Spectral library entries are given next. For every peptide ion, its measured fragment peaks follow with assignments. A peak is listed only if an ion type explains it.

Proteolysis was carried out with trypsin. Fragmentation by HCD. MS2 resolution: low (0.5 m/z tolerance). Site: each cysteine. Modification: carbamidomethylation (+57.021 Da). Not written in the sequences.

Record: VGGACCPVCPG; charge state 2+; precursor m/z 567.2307
173.0; 100 (y2)
315.1; 6 (y3-H2O)
333.0; 15 (y3)
605.2; 8 (b6)
Confidence: very strong, 99%

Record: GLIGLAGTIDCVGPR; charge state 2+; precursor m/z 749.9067
143.1; 21 (a2)
157.2; 17 (y1-H2O)
171.2; 13 (b2)
329.1; 11 (y3)
341.2; 15 (b4)
437.3; 10 (b5-NH3)
497.3; 12 (a6)
588.3; 23 (y5)
703.2; 14 (y6)
816.4; 14 (y7)
974.5; 95 (y9)
975.4; 10 (y9 isotope)
1045.5; 100 (y10)
1046.4; 27 (y10 isotope)
1158.6; 11 (y11)
1215.7; 26 (y12)
Confidence: very strong, 99%